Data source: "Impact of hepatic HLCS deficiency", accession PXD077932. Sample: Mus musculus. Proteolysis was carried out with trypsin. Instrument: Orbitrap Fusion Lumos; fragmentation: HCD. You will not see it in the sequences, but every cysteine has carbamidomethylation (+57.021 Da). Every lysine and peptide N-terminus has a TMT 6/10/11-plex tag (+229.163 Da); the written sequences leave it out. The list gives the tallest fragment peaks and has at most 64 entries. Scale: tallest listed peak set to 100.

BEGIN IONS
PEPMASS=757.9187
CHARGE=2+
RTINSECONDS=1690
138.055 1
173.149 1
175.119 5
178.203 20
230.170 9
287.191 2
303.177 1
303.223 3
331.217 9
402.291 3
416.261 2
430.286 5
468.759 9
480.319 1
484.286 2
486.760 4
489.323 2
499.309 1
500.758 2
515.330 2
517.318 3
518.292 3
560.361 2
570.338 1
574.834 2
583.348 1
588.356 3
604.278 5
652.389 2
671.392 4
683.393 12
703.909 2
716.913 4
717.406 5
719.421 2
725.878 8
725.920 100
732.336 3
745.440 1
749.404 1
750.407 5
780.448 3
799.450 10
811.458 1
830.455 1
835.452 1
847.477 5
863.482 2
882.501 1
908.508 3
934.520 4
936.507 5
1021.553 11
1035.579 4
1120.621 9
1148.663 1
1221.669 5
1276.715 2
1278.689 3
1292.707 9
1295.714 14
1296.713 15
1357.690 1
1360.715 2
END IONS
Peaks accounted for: {"175.119": "y1 +R", "303.177": "y2 +Q", "416.261": "y3 +L", "515.330": "y4 +V", "652.389": "y5 +H", "780.448": "y6 +Q", "331.217": "b1 +T", "430.286": "b2 +V", "517.318": "b3 +S", "588.356": "b4 +A", "500.758": "b7++ +M(ox)QH", "863.482": "y7-CH4SO", "934.520": "y8-CH4SO", "1021.553": "y9-CH4SO", "1120.621": "y10-CH4SO", "499.309": "b3-H2O", "671.392": "b5-CH4SO", "799.450": "b6-CH4SO", "936.507": "b7-CH4SO", "1035.579": "b8-CH4SO", "1148.663": "b9-CH4SO", "1276.715": "b10-CH4SO", "303.223": "a1", "402.291": "a2", "489.323": "a3", "560.361": "a4", "725.920": "precursor-CH4SO++", "749.404": "precursor-NH3++", "230.170": "cleaved tag"}
Assignment: TVSAM(ox)QHVLQR 90%
Modified residues: oxidation on M5
Formula: C61[13C]4H112N19[15N]O19S
Theoretical neutral mass: 1513.8238 Da
Mass error: -0.6 ppm
Backbone bonds with an ion: 10 of 10
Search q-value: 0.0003
Source protein: Pyridoxal kinase (Pdxk, Q8K183)
Organism: Mus musculus
Observed mass: 1513.823 Da